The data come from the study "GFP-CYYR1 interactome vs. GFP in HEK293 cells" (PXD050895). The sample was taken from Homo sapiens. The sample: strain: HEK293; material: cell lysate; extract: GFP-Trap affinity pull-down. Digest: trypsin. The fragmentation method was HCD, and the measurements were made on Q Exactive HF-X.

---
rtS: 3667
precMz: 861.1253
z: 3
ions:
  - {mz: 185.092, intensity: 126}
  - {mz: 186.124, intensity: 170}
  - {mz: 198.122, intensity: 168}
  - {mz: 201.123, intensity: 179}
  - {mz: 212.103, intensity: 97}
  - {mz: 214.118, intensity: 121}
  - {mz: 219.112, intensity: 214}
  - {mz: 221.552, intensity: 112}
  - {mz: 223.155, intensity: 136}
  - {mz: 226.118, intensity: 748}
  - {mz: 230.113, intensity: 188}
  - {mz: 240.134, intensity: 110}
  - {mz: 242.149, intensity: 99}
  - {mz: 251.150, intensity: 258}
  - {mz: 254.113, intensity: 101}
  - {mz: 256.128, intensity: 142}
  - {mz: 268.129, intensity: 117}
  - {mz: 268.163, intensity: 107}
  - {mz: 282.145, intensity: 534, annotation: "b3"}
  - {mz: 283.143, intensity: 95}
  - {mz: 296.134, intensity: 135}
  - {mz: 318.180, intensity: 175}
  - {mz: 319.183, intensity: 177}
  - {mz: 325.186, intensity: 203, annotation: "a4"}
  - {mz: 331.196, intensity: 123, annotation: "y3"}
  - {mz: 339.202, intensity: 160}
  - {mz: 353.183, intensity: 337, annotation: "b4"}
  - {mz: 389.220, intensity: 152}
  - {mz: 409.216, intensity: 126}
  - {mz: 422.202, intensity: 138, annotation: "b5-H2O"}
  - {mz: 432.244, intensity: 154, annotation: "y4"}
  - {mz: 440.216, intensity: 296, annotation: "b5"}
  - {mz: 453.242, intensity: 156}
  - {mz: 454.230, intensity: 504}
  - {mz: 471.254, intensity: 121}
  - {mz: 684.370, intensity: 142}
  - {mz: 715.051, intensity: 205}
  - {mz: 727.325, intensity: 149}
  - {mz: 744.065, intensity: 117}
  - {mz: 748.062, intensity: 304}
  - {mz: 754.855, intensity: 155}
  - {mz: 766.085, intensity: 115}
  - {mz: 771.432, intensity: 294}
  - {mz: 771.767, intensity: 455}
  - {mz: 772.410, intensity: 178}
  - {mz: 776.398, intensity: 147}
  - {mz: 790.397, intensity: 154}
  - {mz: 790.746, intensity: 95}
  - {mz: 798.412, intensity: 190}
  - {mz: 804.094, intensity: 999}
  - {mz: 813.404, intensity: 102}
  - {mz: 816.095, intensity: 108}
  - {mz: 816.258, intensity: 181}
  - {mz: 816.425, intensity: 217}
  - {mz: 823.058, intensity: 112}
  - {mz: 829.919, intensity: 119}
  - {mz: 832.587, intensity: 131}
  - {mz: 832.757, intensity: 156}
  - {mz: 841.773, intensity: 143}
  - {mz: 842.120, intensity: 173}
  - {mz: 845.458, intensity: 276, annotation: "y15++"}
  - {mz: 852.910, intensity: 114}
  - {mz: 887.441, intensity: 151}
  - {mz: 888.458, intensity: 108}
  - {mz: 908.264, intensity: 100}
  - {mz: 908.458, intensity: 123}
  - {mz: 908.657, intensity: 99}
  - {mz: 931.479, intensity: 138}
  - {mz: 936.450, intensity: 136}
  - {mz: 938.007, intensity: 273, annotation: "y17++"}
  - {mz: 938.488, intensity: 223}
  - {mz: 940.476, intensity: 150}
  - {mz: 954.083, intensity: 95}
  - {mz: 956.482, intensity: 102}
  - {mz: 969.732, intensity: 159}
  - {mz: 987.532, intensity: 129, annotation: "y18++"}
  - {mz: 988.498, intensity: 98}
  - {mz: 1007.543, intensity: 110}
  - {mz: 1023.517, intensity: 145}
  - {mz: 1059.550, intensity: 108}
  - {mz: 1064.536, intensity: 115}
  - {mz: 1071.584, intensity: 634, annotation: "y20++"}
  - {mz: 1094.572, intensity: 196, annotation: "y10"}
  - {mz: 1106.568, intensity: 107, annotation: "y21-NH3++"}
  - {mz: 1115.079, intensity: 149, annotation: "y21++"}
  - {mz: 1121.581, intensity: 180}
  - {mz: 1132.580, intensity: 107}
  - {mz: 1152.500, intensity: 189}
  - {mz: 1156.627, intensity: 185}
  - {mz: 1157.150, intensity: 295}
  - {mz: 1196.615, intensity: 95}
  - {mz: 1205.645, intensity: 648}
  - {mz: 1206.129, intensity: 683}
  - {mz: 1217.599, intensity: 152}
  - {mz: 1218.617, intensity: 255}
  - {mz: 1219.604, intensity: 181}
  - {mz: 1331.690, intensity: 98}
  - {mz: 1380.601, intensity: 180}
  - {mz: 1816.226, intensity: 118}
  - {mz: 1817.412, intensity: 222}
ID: [Gln->pyro-Glu]-QVAASPAVGQPLQKEPSLHLDTPSK
Confidence: highly likely, 90%
Also possible: nothing close
Elemental formula: C114H185N31O37
Precursor mass error: -0.3 ppm
Protein: DNA topoisomerase 2-binding protein 1 (TOPBP1, Q92547)
Location: 801-825
Taxon: Homo sapiens